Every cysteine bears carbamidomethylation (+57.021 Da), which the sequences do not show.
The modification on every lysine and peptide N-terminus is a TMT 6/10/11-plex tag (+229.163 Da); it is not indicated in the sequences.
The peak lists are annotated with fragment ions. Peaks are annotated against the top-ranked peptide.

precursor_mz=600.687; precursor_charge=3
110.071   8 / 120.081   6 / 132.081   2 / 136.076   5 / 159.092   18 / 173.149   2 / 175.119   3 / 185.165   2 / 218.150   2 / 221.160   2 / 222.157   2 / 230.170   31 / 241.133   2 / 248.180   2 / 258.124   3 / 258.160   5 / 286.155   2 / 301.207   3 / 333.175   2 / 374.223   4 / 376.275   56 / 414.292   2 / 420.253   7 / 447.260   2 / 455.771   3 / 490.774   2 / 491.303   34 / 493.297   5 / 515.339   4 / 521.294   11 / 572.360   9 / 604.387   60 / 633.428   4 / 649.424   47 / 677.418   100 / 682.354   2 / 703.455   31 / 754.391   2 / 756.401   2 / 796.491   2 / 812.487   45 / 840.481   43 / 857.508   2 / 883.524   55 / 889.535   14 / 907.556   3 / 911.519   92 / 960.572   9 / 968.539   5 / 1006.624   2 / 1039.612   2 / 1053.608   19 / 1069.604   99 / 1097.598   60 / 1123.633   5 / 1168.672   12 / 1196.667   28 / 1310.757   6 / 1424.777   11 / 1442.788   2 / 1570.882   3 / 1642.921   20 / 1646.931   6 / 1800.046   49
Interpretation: none found
Observed mass: 1799.039 Da

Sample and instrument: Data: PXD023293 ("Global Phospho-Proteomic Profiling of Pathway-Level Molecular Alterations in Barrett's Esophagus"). The sample under study is from Homo sapiens. enzyme=trypsin. Instrument for these spectra: Q Exactive HF-X. These are deconvoluted peaks, so an ion of higher charge, the precursor included, can appear at its 1+ m/z.